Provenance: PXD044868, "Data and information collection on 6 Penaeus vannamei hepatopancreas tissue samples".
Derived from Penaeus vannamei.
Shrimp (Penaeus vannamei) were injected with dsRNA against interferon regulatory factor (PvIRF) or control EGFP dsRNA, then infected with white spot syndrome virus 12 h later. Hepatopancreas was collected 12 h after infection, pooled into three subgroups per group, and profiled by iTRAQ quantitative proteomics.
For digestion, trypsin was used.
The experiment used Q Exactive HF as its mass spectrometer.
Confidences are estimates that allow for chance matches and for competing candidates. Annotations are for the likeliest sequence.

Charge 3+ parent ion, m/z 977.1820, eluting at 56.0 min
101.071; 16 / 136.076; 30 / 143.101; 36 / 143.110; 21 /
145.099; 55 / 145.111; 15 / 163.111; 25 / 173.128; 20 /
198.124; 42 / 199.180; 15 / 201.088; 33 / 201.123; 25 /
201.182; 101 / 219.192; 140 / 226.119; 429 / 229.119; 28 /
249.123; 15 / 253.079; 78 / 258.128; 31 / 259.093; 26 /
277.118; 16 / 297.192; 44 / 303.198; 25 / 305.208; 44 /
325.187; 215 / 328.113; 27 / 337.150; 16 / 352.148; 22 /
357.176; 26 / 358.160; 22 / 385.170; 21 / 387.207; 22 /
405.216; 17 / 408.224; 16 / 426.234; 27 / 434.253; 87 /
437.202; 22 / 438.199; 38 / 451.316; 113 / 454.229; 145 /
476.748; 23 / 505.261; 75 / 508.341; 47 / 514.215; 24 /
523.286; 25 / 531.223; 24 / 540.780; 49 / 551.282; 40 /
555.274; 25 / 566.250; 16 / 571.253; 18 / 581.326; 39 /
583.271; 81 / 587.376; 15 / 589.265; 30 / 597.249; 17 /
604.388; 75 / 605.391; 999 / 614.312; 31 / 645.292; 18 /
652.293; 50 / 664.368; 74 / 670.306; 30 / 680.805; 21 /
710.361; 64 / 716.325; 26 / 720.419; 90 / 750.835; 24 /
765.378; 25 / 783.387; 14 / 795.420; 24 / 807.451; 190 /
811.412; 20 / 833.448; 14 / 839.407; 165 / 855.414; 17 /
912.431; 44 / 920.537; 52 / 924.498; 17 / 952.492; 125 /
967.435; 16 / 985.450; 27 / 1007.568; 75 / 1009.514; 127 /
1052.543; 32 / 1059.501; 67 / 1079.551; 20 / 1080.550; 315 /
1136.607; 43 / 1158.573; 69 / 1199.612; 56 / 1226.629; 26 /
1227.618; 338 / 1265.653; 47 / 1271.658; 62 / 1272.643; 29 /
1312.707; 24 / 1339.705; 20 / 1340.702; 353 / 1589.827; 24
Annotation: 101.071 (imm(Q)); 173.128 (internal SI-CO); 198.124 (internal PQ-CO); 201.123 (internal SI); 226.119 (internal PQ); 229.119 (internal VE); 249.123 (internal FE-CO); 259.093 (internal EE); 277.118 (internal FE); 303.198 (y3^2+); 325.187 (internal PQV); 357.176 (internal QVE); 358.160 (internal VEE); 434.253 (b1); 451.316 (y1); 454.229 (internal PQVE); 508.341 (y2); 581.326 (b2); 583.271 (internal PQVEE); 605.391 (y3); 670.306 (internal PQVEES); 710.361 (b3); 720.419 (y4); 795.420 (y12^2+); 807.451 (y5); 811.412 (a4); 839.407 (b4); 920.537 (y6); 924.498 (a5); 952.492 (b5); 1007.568 (y7); 1009.514 (b6); 1080.550 (b7); 1136.607 (y8); 1227.618 (b8); 1265.653 (y9); 1312.707 (a9); 1340.702 (b9); 1589.827 (y12)
Top hit: (+304.21)-EFEEIGAFLPQVEESISDPGK(+304.21)
Match probability: 0.99
PTMs: an iTRAQ 8-plex tag on the N-terminus and an iTRAQ 8-plex tag on K21
Chemical formula: C118[13C]14H205N29[15N]2O43
Calculated mass: 2928.5218 Da
Intensity explained: 68%
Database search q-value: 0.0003
Protein: Nucleolar protein 56 (C7M84_002987, A0A3R7PVJ6)
Protein's organism: Penaeus vannamei
Residues whose order the peaks leave open: P10-V12